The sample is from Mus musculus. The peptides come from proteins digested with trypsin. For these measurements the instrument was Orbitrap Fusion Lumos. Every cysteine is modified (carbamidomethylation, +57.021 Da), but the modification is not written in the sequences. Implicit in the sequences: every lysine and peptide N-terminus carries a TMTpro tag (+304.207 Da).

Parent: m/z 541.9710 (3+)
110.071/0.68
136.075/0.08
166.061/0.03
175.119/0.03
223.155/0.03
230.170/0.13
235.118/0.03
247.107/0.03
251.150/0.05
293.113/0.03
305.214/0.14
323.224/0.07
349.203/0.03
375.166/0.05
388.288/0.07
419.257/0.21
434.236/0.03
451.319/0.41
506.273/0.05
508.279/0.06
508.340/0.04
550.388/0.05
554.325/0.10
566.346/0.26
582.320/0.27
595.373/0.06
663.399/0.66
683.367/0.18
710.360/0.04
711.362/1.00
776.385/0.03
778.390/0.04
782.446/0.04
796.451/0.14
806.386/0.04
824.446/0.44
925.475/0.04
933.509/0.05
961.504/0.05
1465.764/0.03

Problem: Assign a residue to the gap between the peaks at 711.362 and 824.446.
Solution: Delta = 113.084; match: leucine or isoleucine (L/I) (residue mass 113.084).

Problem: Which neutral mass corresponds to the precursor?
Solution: Subtract 1.00728 from the m/z and multiply the result by 3: 1622.891 Da.

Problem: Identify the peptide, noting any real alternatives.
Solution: NYELHPDK
Confidence: 99%
Next best: -

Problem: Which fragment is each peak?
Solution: b3 = 711.362 | imm(H) = 110.071 | y3 = 663.399 | b4 = 824.446 | y1 = 451.319 | b2 = 582.320 | y2 = 566.346 | b1 = 419.257 | a3 = 683.367 | whole tag = 305.214 | a4 = 796.451 | a2 = 554.325 | imm(Y) = 136.075 | a5 = 933.509 | b5 = 961.504 | int LH = 251.150 | y4-H2O = 782.446 | int LH-CO = 223.155 | int YE = 293.113 | int HP = 235.118

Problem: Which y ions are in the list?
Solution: y1, y2 and y3.